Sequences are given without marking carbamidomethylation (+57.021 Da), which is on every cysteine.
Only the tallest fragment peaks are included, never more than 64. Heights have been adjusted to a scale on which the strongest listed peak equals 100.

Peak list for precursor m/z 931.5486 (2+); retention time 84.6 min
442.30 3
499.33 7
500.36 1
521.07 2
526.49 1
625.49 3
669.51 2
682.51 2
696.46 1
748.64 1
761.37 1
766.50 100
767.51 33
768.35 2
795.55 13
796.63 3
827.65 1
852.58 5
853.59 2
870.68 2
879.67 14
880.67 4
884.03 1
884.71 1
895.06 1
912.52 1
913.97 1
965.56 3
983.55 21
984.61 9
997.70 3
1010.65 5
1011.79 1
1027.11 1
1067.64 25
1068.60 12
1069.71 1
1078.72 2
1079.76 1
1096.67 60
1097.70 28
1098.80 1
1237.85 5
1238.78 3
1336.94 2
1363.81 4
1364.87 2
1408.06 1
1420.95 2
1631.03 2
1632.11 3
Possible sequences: {"VIEIAVK[+42.0106]GMLPK[+42.0106]GPLGR": "90%"}
Modified residues: acetylation on K7 and acetylation on K12; Elemental formula: C85H148N22O22S; Precursor mass error: -1.8 ppm; Cleavages seen: 9 of 16; Observed mass: 1861.083 Da; Order taken from the database: V1-A5, P11-K12, P14-L15, G16-R17
Peak assignments: y_4 (442.30), y_5 (499.33), y_7 (766.50), y_8 (879.67), y_9 (1010.65), y_10 (1067.64), y_11 (1237.85), y_12 (1336.94), b_6 (625.49), b_7 (795.55), b_8 (852.58), b_9 (983.55), b_10 (1096.67), b_12 (1363.81), b_12^2+ (682.51), b_13 (1420.95), b_15 (1631.03), y_15-18 (1632.11), b_9-18 (965.56), b_10-18 (1078.72), y_5 M+1 (500.36), y_7 M+1 (767.51), b_7 M+1 (796.63), b_8 M+1 (853.59), y_8 M+1 (880.67), b_9 M+1 (984.61), y_9 M+1 (1011.79), y_10 M+1 (1068.60), b_10 M+1 (1097.70), y_11 M+1 (1238.78), b_12 M+1 (1364.87)

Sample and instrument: Digestion protease: trypsin. Fragmentation by CID; spectra measured on LTQ Orbitrap Elite. Fragment masses are of low resolution, good to about 0.5 m/z.